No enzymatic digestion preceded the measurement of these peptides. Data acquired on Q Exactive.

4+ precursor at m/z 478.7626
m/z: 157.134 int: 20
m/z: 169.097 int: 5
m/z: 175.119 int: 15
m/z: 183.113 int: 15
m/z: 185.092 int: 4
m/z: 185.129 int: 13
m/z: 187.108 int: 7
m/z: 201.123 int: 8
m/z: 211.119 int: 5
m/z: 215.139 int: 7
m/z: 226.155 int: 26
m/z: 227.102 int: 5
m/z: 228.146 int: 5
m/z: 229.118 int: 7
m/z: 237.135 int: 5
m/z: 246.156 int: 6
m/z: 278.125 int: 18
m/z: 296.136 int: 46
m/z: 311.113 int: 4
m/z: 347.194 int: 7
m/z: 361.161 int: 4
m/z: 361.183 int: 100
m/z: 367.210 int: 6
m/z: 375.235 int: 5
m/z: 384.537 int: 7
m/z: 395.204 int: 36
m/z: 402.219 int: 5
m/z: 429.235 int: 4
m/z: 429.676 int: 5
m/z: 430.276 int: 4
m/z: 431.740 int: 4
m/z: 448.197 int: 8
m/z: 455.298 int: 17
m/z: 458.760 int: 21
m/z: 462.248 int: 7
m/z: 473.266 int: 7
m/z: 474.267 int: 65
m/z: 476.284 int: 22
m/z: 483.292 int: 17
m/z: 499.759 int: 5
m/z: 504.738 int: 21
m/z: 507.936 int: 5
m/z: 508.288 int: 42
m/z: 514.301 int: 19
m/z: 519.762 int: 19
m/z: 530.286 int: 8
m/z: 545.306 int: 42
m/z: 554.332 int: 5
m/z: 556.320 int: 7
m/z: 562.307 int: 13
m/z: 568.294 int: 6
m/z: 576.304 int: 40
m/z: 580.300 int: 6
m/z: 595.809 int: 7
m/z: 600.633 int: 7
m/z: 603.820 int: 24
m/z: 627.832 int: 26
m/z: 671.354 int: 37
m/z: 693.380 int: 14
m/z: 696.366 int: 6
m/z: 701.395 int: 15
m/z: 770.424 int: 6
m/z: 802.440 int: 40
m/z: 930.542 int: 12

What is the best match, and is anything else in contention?
ASHVLYVDPKTGVAIARD, firm

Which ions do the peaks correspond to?
* 361.183 = y3
* 474.267 = y4
* 296.136 = b3
* 545.306 = y5
* 508.288 = b5
* 802.440 = y8
* 671.354 = b6
* 395.204 = b4
* 226.155 = int(PK)
* 157.134 = int(AI-CO)
* 514.301 = y10++
* 278.125 = b3-H2O
* 483.292 = int(PKTGV)
* 701.395 = y7
* 185.129 = int(AI)
* 930.542 = y9
* 367.210 = a4
* 770.424 = b7
* 554.332 = int(PKTGVA)
* 237.135 = int(HV)
* 228.146 = int(AR)

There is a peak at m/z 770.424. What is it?
At m/z 770.424: b7, corresponding to the first 7 residues (ASHVLYV), charge 1+.

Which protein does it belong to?
Nuclear pore membrane glycoprotein 210 (Nup210, Q9QY81, Mus musculus), residues 1512 to 1529.

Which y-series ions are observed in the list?
y3, y4, y5, y7, y8, y9 and y10.

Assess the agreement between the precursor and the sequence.
The deviation from the calculated m/z of 478.7626 is -0.1 ppm.